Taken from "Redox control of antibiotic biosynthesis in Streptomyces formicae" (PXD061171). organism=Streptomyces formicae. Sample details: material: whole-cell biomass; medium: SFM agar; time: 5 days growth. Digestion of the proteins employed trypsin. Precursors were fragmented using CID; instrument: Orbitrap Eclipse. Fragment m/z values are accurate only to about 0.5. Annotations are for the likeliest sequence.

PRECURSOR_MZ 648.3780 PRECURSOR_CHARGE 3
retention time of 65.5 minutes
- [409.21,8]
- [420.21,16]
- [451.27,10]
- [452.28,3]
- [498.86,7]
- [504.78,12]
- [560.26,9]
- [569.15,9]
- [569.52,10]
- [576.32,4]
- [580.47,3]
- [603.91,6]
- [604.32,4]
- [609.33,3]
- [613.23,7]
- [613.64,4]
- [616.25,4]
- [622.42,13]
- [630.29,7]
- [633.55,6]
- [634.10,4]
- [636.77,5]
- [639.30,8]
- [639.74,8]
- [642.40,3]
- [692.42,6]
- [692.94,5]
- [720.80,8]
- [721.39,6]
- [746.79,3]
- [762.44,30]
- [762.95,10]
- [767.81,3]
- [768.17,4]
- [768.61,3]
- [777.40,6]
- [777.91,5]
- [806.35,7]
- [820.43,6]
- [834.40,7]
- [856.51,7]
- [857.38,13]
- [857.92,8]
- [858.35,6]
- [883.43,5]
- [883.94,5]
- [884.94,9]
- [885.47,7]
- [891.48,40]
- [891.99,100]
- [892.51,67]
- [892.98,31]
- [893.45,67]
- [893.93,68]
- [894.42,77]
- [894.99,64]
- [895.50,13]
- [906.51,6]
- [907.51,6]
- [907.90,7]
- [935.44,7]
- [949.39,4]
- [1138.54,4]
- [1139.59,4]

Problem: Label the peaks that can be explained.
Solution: {"892.51": "b3-NH3", "891.48": "b3-H2O", "762.44": "y11^2+", "420.21": "b1", "504.78": "b4^2+", "569.52": "b5^2+", "884.94": "b11^2+", "560.26": "y5", "935.44": "y8", "806.35": "y7", "692.42": "b7^2+"}

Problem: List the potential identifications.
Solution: (tmtpro)-DK(tmtpro)GVEFVGINTR, probability 99%

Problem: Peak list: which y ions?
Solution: y5, y7, y8 and y11.